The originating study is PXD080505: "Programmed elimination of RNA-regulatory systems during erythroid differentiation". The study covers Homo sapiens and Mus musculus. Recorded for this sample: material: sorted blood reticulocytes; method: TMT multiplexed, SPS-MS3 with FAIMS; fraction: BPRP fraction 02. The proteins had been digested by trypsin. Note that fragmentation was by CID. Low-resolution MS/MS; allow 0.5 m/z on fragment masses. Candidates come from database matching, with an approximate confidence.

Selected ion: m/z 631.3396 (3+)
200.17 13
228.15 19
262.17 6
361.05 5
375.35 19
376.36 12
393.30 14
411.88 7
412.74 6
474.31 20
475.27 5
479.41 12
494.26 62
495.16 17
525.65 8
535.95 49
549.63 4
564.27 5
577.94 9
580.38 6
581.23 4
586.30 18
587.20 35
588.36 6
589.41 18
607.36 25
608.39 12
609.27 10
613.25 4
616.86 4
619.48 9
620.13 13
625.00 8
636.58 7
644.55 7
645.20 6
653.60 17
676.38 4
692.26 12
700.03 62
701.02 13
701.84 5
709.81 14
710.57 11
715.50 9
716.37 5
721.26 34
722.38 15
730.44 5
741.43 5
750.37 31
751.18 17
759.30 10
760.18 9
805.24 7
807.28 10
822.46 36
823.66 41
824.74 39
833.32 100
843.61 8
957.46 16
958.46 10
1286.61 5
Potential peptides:
  NIFVLQQNLTNITMSR - very strong
Mass error: -0.8 ppm | Explained intensity: 73% | Bond coverage: 13 of 15 | Precursor neutral mass: 1890.997 Da | Order not fixed by the main ion series: N1-I2, S15-R16
Ions assigned: 200.17 (a2), 228.15 (b2), 262.17 (y2), 375.35 (b3), 393.30 (y3), 411.88 (y7²⁺), 474.31 (b4), 475.27 (b4 13C), 479.41 (b8²⁺), 494.26 (y4), 495.16 (y4 13C), 525.65 (y9²⁺), 535.95 (b9²⁺), 580.38 (y10-H2O²⁺), 586.30 (b10²⁺), 587.20 (b5), 588.36 (b5 13C), 589.41 (y10²⁺ or y5-H2O), 607.36 (y5), 608.39 (y5 13C), 644.55 (y11-H2O²⁺), 653.60 (y11²⁺), 700.03 (b12²⁺), 709.81 (y12²⁺), 715.50 (b6), 716.37 (b6 13C), 721.26 (y6), 722.38 (y6 13C), 741.43 (b13-H2O²⁺), 750.37 (b13²⁺), 759.30 (y13²⁺), 822.46 (y7), 833.32 (y14²⁺), 843.61 (b7), 957.46 (b8), 958.46 (b8 13C)